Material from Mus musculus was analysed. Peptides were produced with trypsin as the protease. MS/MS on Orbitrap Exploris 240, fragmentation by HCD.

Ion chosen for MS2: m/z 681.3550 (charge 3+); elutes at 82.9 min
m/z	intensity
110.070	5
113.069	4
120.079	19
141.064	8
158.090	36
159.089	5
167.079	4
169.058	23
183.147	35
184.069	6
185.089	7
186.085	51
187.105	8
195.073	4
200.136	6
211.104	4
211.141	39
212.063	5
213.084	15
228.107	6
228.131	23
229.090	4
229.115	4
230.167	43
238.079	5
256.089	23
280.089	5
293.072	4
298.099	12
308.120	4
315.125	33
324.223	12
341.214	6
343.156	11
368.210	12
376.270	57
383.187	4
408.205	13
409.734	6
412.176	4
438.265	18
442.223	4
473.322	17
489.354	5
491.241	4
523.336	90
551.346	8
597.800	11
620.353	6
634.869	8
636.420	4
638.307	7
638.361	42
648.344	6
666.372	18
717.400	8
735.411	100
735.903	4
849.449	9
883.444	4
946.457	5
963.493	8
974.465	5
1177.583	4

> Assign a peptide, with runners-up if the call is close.
* NAEPLINLDVNNPDFK[TMT6plex] 0.99

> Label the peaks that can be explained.
m/z 120.079: imm. F
m/z 158.090: a2
m/z 169.058: b2-NH3
m/z 183.147: internal-PL-CO
m/z 185.089: internal-PD-CO
m/z 186.085: b2
m/z 200.136: internal-IN-CO
m/z 211.141: internal-PL
m/z 213.084: internal-PD
m/z 228.131: internal-IN
m/z 229.090: internal-NN
m/z 229.115: internal-LD
m/z 230.167: whole tag
m/z 298.099: b3-NH3
m/z 315.125: b3
m/z 324.223: internal-PLI
m/z 341.214: internal-LIN
m/z 343.156: internal-NLD
m/z 368.210: y4^2
m/z 376.270: y1
m/z 412.176: b4
m/z 438.265: internal-PLIN
m/z 442.223: internal-NLDV
m/z 523.336: y2
m/z 551.346: internal-PLINL
m/z 620.353: y3-H2O
m/z 638.361: y3
m/z 666.372: internal-PLINLD
m/z 717.400: y4-H2O
m/z 735.411: y4
m/z 849.449: y5
m/z 963.493: y6
m/z 1177.583: y8

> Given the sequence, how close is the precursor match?
Theoretical m/z = 681.3634, thus error = -12.3 ppm.

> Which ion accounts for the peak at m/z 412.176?
The peak at m/z 412.176 is the ion b4, which here means the first 4 residues (NAEP), charge 1+.

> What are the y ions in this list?
y1, y2, y3, y4, y5, y6 and y8.

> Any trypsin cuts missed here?
Count: 0.